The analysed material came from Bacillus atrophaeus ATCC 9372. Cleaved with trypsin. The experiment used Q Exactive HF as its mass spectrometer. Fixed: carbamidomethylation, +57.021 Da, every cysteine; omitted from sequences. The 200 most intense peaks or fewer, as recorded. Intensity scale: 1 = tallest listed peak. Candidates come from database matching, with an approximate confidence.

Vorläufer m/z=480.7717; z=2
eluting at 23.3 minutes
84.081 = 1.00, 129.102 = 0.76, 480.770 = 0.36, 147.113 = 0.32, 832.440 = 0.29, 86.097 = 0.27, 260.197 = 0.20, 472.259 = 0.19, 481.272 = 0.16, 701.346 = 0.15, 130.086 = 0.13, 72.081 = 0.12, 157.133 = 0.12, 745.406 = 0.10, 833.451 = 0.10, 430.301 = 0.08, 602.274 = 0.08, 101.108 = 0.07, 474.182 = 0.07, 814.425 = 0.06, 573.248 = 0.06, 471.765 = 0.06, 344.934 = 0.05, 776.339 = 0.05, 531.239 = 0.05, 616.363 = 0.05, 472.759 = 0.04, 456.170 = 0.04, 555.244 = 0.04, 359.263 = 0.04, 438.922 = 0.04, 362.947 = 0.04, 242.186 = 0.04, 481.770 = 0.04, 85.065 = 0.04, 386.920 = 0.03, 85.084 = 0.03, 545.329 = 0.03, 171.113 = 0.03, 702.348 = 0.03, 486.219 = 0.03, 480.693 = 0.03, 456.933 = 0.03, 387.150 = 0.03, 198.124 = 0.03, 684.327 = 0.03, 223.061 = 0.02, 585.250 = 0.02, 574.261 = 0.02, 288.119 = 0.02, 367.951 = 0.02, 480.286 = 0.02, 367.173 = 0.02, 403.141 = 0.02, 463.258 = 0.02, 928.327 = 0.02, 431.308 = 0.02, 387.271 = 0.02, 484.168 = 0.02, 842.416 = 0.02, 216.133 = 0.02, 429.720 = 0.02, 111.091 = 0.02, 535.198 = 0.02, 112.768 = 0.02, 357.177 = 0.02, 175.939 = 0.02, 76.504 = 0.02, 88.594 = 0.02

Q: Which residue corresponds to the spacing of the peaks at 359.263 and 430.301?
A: Gap 71.038: alanine (A), residue mass 71.037.

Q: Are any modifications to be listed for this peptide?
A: No, none.

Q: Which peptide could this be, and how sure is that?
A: KSEADAVLK
Confidence in the match: confident, 99%

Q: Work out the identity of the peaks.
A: 72.081 is immonium V, 84.081 is immonium K-NH3, 85.084 is immonium K-NH3 M+1, 86.097 is immonium L/I, 101.108 is a1, 129.102 is y1-H2O, 130.086 is y1-NH3, 147.113 is y1, 171.113 is int(AV), 198.124 is b2-H2O, 216.133 is b2, 242.186 is y2-H2O, 260.197 is y2, 288.119 is int(SEA), 357.177 is int(ADAV), 359.263 is y3, 387.150 is int(EADA), 403.141 is int(SEAD), 430.301 is y4, 431.308 is y4 M+1, 471.765 is parent-H2O++, 472.259 is parent-NH3++, 472.759 is parent-NH3++ M+1, 480.770 is parent++, 481.272 is parent++ M+1, 481.770 is parent++ M+2, 531.239 is b5, 545.329 is y5, 585.250 is b6-NH3, 602.274 is b6, 616.363 is y6, 684.327 is b7-NH3, 701.346 is b7, 702.348 is b7 M+1, 745.406 is y7, 814.425 is b8, 832.440 is y8

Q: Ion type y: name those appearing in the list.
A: y1, y2, y3, y4, y5, y6, y7 and y8.